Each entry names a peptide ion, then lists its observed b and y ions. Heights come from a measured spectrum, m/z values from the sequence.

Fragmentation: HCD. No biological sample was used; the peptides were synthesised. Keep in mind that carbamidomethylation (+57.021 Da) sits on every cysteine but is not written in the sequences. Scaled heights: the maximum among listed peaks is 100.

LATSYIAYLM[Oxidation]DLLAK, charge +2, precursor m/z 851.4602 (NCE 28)
147.1128 34 y1
185.1284 40 b2
218.1499 26 y2
286.1761 12 b3
331.2340 16 y3
444.3181 15 y4
536.2715 15 b5
649.3555 10 b6
665.3598 14 y11^2
706.3804 20 y6
720.3926 11 b7
819.4645 44 y7
982.5278 65 y8
1053.5649 100 y9
1166.6489 54 y10
1329.7123 30 y11
1416.7443 15 y12

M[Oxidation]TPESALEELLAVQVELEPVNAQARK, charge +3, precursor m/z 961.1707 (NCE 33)
147.1128 4 y1
249.0903 28 b2
303.2139 2 y2
344.1985 2 y6^2
374.2510 4 y3
442.2591 13 y8^2
475.1857 3 b4
502.3096 5 y4
573.3467 7 y5
627.8437 2 y11^2
677.3779 2 y12^2
687.3896 12 y6
741.4072 3 y13^2
746.3389 3 b7
786.4581 5 y7
790.9414 2 y14^2
826.4600 3 y15^2
875.3815 2 b8
883.0020 2 y16^2
883.5108 100 y8
1004.4241 7 b9
1012.5534 29 y9
1068.5865 3 y19^2
1117.5082 4 b10
1125.6375 32 y10
1160.6472 2 y21^2
1204.1632 2 y22^2
1230.5923 2 b11
1254.6801 34 y11
1317.2108 4 y24^2
1353.7485 26 y12
1481.8070 25 y13
1580.8755 13 y14
1651.9126 14 y15
1764.9967 5 y16

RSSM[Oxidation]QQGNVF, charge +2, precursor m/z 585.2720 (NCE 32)
166.0863 27 y1
244.1404 4 b2
265.1547 16 y2
303.6368 11 b5^2
331.1725 5 b3
367.6661 15 b6^2
396.1769 16 b7^2
453.1983 11 b8^2
478.2079 29 b4
502.7325 43 b9^2
606.2664 32 b5
734.3250 29 b6
791.3464 26 b7
905.3894 100 b8
1004.4578 13 b9

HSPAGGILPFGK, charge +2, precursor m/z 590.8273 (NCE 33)
147.1128 15 y1
204.1343 17 y2
225.0982 100 b2
351.2027 8 y3
367.2032 1 b8^2
393.1881 2 b4
448.2554 57 y4
478.7818 7 y10^2
489.2638 2 b10^2
507.2310 2 b6
522.2979 4 y11^2
561.3395 8 y5
620.3151 6 b7
731.4450 2 y7
733.3992 13 b8
788.4665 5 y8
859.5036 4 y9
956.5564 47 y10
977.5203 3 b10
1034.5417 3 b11
1043.5884 8 y11

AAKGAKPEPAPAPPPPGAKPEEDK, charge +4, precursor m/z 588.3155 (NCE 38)
143.0815 6 b2
147.1128 6 y1
262.1397 12 y2
271.1765 3 b3
309.1425 2 y5^2
312.6950 2 b7^2
328.1979 5 b4
340.1942 1 b11^3
356.5171 1 y10^3
377.2163 3 b8^2
388.8680 3 y11^3
391.1823 4 y3
396.2242 1 b13^3
399.2350 13 b5
421.2190 16 y12^3
425.7427 9 b9^2
437.2193 1 y8^2
461.2613 42 b10^2
477.2489 2 y14^3
485.7456 17 y9^2
509.7876 14 b11^2
520.2249 2 y4
527.3300 6 b6
534.2720 50 y10^2
545.3062 100 b12^2
582.7984 37 y11^2
593.8326 2 b13^2
617.2777 33 y5
624.3828 3 b7
631.3248 47 y12^2
642.3589 1 b14^2
651.3423 6 y19^3
666.8433 1 y13^2
715.3698 1 y14^2
745.3727 3 y6
753.4254 8 b8
799.4147 1 y16^2
816.4098 2 y7
850.4781 3 b9
873.4312 6 y8
921.5153 11 b10
970.4840 28 y9
1067.5367 22 y10
1089.6051 3 b12
1164.5895 9 y11
1261.6423 2 y12